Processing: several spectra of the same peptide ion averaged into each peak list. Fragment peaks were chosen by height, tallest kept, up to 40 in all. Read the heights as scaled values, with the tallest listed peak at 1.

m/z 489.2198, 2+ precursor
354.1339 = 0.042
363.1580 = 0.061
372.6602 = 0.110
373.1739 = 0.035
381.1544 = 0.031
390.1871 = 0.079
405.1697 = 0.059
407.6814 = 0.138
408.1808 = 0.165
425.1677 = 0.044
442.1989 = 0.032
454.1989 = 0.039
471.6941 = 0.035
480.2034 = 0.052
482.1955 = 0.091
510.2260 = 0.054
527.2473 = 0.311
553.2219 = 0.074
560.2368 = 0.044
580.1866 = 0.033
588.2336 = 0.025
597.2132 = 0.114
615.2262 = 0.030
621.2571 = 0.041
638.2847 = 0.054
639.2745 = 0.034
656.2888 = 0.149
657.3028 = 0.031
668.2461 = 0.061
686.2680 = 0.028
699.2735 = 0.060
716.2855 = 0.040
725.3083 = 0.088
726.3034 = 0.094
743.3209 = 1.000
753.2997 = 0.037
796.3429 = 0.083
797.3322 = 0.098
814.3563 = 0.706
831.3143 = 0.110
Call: YASEHQDK [0.99]
Chemical formula: C41H60N12O16; Monoisotopic mass: 976.4250 Da; Matched intensity: 75%; Bonds covered: 7 of 7; Order taken from the database: none
Ion assignments:
354.1339 = 0.042 "int(SEH)"
363.1580 = 0.061 "y6-18(2+)"
372.6602 = 0.110 "unknown"
373.1739 = 0.035 "unknown"
381.1544 = 0.031 "unknown"
390.1871 = 0.079 "y3"
405.1697 = 0.059 "unknown"
407.6814 = 0.138 "y7(2+)"
408.1808 = 0.165 "unknown"
425.1677 = 0.044 "int(ASEH)"
442.1989 = 0.032 "unknown"
454.1989 = 0.039 "unknown"
471.6941 = 0.035 "unknown"
480.2034 = 0.052 "precursor-18(2+)"
482.1955 = 0.091 "int(SEHQ)"
510.2260 = 0.054 "y4-17"
527.2473 = 0.311 "y4"
553.2219 = 0.074 "unknown"
560.2368 = 0.044 "a5"
580.1866 = 0.033 "unknown"
588.2336 = 0.025 "b5"
597.2132 = 0.114 "unknown"
615.2262 = 0.030 "unknown"
621.2571 = 0.041 "unknown"
638.2847 = 0.054 "y5-18"
639.2745 = 0.034 "unknown"
656.2888 = 0.149 "y5"
657.3028 = 0.031 "y5+i"
668.2461 = 0.061 "unknown"
686.2680 = 0.028 "unknown"
699.2735 = 0.060 "unknown"
716.2855 = 0.040 "b6"
725.3083 = 0.088 "y6-18"
726.3034 = 0.094 "unknown"
743.3209 = 1.000 "y6"
753.2997 = 0.037 "unknown"
796.3429 = 0.083 "y7-18"
797.3322 = 0.098 "y7-17"
814.3563 = 0.706 "y7"
831.3143 = 0.110 "b7"

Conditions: Sample origin: Zea mays. Fragmentation was done with CID.